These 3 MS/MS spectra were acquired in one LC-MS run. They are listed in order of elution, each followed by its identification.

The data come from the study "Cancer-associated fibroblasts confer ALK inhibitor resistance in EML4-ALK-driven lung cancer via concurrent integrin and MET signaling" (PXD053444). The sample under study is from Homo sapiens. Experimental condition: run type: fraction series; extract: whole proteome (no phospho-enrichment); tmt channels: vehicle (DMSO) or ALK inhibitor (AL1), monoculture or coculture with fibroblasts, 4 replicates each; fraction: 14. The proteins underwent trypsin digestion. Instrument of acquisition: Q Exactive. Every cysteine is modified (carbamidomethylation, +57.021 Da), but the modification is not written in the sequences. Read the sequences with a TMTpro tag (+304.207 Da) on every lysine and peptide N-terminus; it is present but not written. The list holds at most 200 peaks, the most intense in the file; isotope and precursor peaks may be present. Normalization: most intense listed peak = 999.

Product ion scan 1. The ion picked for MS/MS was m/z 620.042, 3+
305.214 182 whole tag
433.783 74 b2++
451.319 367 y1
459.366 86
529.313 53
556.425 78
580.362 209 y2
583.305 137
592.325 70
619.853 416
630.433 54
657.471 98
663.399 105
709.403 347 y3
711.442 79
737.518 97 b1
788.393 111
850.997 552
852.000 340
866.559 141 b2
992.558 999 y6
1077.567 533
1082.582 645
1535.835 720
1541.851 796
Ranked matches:
1. KEPSVEEK (very high, 98%)
PTMs: only the fixed ones
Residues whose order the peaks leave open: P3-V5

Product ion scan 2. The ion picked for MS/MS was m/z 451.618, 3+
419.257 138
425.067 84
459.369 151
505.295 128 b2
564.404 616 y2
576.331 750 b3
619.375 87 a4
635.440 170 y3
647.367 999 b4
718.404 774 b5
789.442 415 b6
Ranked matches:
1. EAAAAALK (very high, 99%)
PTMs: only the fixed ones
Residues whose order the peaks leave open: E1-A2, L7-K8

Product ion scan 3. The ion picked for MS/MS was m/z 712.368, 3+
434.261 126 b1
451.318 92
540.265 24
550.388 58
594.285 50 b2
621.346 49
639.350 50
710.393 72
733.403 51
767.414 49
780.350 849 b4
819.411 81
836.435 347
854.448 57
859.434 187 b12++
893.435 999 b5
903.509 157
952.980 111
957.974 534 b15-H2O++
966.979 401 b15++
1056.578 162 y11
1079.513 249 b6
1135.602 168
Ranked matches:
1. ECADLWPRIASNAGSIA (high, 90%)
PTMs: only the fixed ones
Residues whose order the peaks leave open: A3-D4, P7-N12, A13-S15, I16-A17